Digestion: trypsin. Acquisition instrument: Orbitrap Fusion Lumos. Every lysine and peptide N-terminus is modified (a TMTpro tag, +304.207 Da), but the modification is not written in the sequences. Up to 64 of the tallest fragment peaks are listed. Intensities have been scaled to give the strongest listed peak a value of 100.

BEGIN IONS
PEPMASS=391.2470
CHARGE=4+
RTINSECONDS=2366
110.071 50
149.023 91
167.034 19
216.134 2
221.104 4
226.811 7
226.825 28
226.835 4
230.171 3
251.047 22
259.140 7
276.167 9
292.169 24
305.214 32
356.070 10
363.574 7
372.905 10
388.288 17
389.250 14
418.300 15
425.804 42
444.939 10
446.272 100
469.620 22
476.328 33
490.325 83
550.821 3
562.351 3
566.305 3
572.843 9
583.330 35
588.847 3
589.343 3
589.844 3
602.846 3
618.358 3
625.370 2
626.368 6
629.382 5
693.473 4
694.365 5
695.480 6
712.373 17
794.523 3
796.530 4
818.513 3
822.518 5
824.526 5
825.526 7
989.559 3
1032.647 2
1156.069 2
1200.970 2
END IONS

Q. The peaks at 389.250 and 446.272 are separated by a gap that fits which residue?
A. The residue mass of glycine (G) is 57.021, which matches the gap of 57.022.

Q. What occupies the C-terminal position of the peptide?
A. R, arginine.

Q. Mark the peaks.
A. 446.27 [y4], 490.33 [b3^2+], 110.07 [imm H], 425.80 [b2^2+], 583.33 [y5], 305.21 [cleaved tag], 292.17 [y5^2+], 712.37 [y6], 418.30 [b1], 389.25 [y3], 372.91 [b4^3+], 572.84 [y7^2+], 276.17 [y2], 259.14 [y2-NH3], 694.37 [y6-H2O], 566.31 [y5-NH3], 562.35 [internal KE]

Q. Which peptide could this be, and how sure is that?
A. LKEHGLTR
Reliability: secure

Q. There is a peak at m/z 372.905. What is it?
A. m/z 372.905 is b4^3+: the first 4 residues (LKEH), charge 3+.